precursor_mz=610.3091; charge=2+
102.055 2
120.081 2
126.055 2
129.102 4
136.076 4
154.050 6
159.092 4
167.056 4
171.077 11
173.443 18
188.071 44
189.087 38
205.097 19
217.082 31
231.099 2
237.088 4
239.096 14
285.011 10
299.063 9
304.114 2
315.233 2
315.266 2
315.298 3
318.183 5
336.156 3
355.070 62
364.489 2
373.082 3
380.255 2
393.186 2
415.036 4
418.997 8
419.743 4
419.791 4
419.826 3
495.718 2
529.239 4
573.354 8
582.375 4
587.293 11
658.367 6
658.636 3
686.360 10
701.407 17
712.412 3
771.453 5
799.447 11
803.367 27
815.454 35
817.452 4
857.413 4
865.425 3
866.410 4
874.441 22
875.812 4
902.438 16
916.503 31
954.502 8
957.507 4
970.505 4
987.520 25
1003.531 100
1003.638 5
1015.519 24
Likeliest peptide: SESTNQRVLW, almost certain, 99%
PTMs: none | Elemental formula: C52H82N16O18 | Mass error: +3.6 ppm | Share of listed intensity explained: 55% | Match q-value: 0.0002 | Precursor neutral mass: 1218.604 Da
Assigned peaks: 102.055 = Imm-E, 159.092 = Imm-W, 189.087 = a2, 205.097 = y1, 217.082 = b2, 304.114 = b3, 318.183 = y2, 393.186 = b7-H2O^2, 573.354 = y4, 701.407 = y5, 803.367 = b7, 815.454 = y6, 874.441 = a8, 902.438 = b8, 916.503 = y7, 987.520 = a9, 1003.531 = y8, 1015.519 = b9

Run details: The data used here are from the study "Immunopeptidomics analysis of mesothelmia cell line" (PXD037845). Sample from Homo sapiens. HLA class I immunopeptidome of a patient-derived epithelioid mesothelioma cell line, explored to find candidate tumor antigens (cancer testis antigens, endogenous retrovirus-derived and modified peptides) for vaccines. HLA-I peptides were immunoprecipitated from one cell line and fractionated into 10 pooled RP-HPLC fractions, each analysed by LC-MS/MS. These are peptides measured without any protease digest. The instrument in this experiment was Orbitrap Fusion.